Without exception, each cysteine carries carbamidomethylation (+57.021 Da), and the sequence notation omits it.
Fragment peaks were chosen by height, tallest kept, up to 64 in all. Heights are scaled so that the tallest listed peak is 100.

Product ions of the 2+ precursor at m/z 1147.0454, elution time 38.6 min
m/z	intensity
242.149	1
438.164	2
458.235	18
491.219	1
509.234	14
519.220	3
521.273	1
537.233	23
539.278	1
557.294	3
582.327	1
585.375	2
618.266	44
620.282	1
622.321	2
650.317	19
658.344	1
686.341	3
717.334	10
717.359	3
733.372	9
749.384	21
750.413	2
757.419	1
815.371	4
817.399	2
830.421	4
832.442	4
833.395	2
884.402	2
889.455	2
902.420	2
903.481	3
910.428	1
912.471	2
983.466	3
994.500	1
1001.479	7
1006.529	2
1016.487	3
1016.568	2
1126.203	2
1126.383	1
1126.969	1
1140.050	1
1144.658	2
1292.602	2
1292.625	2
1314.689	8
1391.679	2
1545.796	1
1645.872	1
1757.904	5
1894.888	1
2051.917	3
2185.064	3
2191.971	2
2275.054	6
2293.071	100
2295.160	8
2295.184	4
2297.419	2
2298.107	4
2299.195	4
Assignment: LQLSDEESVFEDALVCPDAR
Reliability: 0.99
Elemental formula: C97H153N25O37S; Theoretical neutral mass: 2292.0580 Da; Share of listed intensity explained: 54%; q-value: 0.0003; Protein's organism: Mus musculus; Observed mass: 2292.076 Da
Labelled peaks: 242.149 is b2, 458.235 is y4, 539.278 is b5-H2O, 557.294 is b5, 618.266 is y5, 658.344 is a6, 686.341 is b6, 717.334 is y6, 815.371 is b7, 830.421 is y7, 884.402 is b8-H2O, 902.420 is b8, 983.466 is b9-H2O, 1001.479 is b9, 1016.487 is y9, 1292.602 is y11, 1391.679 is y12, 2051.917 is y18, 2293.071 is precursor

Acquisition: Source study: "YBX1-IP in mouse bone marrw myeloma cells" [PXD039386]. The sample was prepared from Mus musculus. Conditions of this sample: material: bone marrow myeloma cells; treatment: immunoprecipitation with anti-YBX1 antibody; extract: YBX1 immunoprecipitate, in-gel trypsin digest. Enzyme used for proteolysis: trypsin. The peptide ions were fragmented by CID; the mass spectrometer was Q Exactive HF.